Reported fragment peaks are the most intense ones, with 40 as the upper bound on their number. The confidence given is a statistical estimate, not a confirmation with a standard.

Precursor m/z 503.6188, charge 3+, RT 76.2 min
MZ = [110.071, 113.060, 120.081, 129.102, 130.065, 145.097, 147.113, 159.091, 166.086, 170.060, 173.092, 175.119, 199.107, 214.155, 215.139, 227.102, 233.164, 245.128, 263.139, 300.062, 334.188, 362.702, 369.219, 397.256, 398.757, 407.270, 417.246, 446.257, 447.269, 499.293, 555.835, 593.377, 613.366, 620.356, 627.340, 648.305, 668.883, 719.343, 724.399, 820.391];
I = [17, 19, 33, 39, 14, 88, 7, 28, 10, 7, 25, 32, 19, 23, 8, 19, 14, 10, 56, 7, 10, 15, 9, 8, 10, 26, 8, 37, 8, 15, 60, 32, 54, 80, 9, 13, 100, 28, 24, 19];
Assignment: TAPELLRDPVLER (99%)
Chemical formula: C66H113N19O21 | Theoretical neutral mass: 1507.8358 Da | Error: -0.8 ppm | Intensity explained: 54% | Backbone bonds with an ion: 7 of 12 | Protein's organism: Bos taurus | Measured neutral mass: 1507.835 Da
Peaks accounted for:
668.88,y11²⁺
145.10,a2
620.36,y10²⁺
555.84,y9²⁺
613.37,y5
446.26,y11³⁺
175.12,y1
173.09,b2
724.40,internal-PELLRD
227.10,internal-PE
199.11,internal-PE-CO
499.29,y8²⁺
417.25,y3

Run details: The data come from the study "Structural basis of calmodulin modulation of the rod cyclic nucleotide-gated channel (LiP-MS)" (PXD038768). Sample origin: Bos taurus. The digestion used trypsin. Fragment spectra were generated by HCD and measured on Orbitrap Exploris 480.